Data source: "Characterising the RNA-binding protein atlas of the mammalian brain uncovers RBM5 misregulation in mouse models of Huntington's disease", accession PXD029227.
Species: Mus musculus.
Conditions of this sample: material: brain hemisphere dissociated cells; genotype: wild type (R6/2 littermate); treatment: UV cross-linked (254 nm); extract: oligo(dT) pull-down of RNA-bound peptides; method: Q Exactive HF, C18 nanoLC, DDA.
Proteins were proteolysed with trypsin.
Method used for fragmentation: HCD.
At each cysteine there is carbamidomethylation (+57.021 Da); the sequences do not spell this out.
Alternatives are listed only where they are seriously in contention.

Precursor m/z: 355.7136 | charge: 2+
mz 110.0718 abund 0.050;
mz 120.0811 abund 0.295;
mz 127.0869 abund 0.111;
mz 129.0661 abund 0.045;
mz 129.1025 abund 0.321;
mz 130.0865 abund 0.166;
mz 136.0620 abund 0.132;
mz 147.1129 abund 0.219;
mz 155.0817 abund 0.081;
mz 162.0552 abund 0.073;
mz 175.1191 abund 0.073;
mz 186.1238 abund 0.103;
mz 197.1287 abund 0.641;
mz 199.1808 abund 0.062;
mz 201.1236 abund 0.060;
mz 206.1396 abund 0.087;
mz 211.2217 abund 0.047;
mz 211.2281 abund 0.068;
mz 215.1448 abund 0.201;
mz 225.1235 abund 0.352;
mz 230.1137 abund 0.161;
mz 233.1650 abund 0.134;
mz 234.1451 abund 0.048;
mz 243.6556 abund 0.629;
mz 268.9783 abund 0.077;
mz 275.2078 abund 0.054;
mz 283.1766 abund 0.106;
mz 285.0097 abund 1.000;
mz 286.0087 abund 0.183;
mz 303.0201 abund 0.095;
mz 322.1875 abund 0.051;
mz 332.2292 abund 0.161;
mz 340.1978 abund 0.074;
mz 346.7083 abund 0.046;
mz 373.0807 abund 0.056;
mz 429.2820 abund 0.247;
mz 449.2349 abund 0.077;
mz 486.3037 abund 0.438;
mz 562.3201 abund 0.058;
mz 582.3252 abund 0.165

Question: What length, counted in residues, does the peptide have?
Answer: Residue count: 7.

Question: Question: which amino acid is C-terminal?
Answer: Lysine, K.

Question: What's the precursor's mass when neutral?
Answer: Using (m/z − 1.00728) × 2, the mass is 709.413 Da.

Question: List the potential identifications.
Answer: (pyro)-QLGPGKK (99%)

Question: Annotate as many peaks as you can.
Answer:
147.1129  y1 +K
275.2078  y2 +K
332.2292  y3 +G
429.2820  y4 +P
215.1448  y4^2
486.3037  y5 +G
243.6556  y5^2
225.1235  b2 +(pyro)-QL
129.1025  y1-H2O
130.0865  y1-NH3
197.1287  a2
346.7083  prec-H2O^2
127.0869  int GP-CO
155.0817  int GP
186.1238  int GK
283.1766  int PGK
340.1978  int GPGK

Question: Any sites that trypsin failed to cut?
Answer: The missed-cleavage count is 1, with no cut after K6.

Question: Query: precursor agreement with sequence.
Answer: The calculated m/z equals 355.7134; accordingly, the error equals +0.5 ppm.

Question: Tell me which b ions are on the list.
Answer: b2.

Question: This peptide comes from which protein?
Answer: Excitatory amino acid transporter 2 (Slc1a2, P43006), residues 152 to 158.